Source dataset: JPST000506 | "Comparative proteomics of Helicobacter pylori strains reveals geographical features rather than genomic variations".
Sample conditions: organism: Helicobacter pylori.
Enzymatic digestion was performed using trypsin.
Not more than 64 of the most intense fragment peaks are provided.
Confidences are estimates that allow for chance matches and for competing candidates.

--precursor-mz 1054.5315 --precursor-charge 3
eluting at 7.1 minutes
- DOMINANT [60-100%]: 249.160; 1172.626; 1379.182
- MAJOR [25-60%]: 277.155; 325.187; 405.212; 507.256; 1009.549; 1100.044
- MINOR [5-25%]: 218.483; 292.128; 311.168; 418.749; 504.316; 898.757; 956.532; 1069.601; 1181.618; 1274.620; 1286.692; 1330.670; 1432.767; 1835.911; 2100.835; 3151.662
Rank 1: LYQPLNAYSYNSDSLFLYDFSRPFIK
Confidence: 0.90
Chemical formula: C151H213N33O42
Calculated monoisotopic mass: 3160.5546 Da
Intensity explained: 67%
Measured neutral mass: 3160.573 Da
Residues the ladder does not order: L1-Y2, L5-Y8, S9-L15, F16-L17, D19-R22, P23-K26
Identified fragments:
- a2, 249.160
- y9, 1172.626
- y23(2+), 1379.182
- b3, 405.212
- y8, 1009.549
- b2, 277.155
- PLN internal, 325.187
- y18(2+), 1100.044
- y4, 504.316
- YQ internal, 292.128
- y22(2+), 1330.670
- y11, 1432.767